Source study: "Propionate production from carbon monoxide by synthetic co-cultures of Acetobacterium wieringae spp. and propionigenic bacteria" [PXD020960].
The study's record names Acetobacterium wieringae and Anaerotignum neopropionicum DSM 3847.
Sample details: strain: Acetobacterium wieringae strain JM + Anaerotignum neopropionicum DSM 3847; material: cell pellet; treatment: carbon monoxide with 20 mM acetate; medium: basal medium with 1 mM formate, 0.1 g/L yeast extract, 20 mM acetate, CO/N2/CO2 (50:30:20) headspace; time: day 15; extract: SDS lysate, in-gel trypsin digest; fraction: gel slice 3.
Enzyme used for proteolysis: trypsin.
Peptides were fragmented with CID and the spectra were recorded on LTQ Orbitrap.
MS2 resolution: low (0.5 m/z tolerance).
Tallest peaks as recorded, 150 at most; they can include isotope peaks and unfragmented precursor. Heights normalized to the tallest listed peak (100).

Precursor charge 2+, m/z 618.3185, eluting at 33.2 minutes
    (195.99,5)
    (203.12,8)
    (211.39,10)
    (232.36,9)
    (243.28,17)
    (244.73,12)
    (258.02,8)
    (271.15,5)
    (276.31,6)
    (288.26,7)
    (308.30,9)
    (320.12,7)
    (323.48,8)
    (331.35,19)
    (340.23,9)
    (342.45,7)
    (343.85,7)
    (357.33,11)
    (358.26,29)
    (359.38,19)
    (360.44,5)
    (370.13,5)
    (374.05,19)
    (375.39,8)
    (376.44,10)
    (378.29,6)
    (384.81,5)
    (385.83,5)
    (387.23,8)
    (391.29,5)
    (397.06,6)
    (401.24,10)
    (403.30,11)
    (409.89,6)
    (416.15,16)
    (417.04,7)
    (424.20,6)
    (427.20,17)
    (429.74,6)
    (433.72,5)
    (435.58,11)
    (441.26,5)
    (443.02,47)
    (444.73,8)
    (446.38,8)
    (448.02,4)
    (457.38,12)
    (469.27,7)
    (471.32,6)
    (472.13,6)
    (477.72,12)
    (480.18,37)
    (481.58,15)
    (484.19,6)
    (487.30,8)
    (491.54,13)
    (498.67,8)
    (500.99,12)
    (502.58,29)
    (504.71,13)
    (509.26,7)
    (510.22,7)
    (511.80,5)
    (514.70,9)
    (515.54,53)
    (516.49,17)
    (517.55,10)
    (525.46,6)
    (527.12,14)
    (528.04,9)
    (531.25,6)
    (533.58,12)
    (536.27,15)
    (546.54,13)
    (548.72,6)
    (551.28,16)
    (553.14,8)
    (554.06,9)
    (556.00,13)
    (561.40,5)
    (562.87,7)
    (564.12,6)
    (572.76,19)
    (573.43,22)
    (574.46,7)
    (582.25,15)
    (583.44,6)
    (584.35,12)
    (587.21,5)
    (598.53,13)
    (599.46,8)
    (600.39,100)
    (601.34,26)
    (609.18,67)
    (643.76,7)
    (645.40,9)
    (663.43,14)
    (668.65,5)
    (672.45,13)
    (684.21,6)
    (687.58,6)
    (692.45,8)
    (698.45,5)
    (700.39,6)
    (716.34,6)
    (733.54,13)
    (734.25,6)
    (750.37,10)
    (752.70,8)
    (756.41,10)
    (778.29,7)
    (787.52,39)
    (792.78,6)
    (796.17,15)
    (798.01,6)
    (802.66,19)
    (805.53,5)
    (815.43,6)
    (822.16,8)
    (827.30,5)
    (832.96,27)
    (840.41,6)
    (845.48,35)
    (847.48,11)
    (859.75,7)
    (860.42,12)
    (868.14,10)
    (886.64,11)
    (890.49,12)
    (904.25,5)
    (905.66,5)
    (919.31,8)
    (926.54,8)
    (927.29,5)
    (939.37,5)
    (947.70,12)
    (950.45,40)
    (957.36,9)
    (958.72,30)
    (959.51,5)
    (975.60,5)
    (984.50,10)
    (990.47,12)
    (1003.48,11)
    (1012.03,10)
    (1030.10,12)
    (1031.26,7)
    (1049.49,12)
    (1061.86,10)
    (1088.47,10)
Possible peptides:
#1 GEVYDVAVDLR, 0.99
Modified residues: none | Elemental formula: C54H86N14O19 | Monoisotopic mass: 1234.6194 Da | Precursor error: +2.5 ppm | Observed mass: 1234.622 Da
What each peak is:
p-18(2+) 609.18
y8 950.45
y7 787.52
y5 573.43
b6 663.43
y6 672.45
y9 1049.49
y3 403.30
b6-18 645.40
y2 288.26
y5 iso1 574.46
b8-18 815.43
b7-18 716.34